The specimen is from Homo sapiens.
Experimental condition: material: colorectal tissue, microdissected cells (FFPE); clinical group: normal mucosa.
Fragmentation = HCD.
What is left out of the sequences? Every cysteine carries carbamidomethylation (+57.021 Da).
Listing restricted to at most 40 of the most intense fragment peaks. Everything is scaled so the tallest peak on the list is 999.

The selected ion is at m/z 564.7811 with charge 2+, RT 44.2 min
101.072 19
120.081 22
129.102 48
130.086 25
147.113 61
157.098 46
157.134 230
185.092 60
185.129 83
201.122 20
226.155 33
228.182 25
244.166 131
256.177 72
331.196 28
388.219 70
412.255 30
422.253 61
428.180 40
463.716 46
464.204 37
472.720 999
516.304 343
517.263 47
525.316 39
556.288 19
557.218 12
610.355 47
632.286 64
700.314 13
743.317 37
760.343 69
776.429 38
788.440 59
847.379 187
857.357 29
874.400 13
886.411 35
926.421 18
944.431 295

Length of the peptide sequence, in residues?
Peptide length = 11 residues.

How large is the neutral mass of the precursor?
1127.548 Da, found by subtracting 1.00728 from the m/z and multiplying the difference by 2.

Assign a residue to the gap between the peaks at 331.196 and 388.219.
Gap 57.023: glycine (G), residue mass 57.021.

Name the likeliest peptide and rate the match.
ALPSQDEGPSK (prob. 0.95)

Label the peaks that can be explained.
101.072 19 imm. Q
120.081 22 ?
129.102 48 y1-H2O
130.086 25 y1-NH3
147.113 61 y1
157.098 46 internal PS-CO
157.134 230 a2
185.092 60 internal PS
185.129 83 b2
201.122 20 ?
226.155 33 ?
228.182 25 ?
244.166 131 ?
256.177 72 ?
331.196 28 y3
388.219 70 y4
412.255 30 ?
422.253 61 ?
428.180 40 internal PSQD
463.716 46 y9-H2O^2
464.204 37 y9-NH3^2
472.720 999 y9^2
516.304 343 ?
517.263 47 y5
525.316 39 ?
556.288 19 ?
557.218 12 internal PSQDE
610.355 47 ?
632.286 64 y6
700.314 13 ?
743.317 37 y7-NH3
760.343 69 y7
776.429 38 ?
788.440 59 ?
847.379 187 y8
857.357 29 ?
874.400 13 ?
886.411 35 ?
926.421 18 y9-H2O
944.431 295 y9

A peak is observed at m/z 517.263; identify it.
The peak at m/z 517.263 belongs to y5, i.e. the last 5 residues (EGPSK), charge 1+.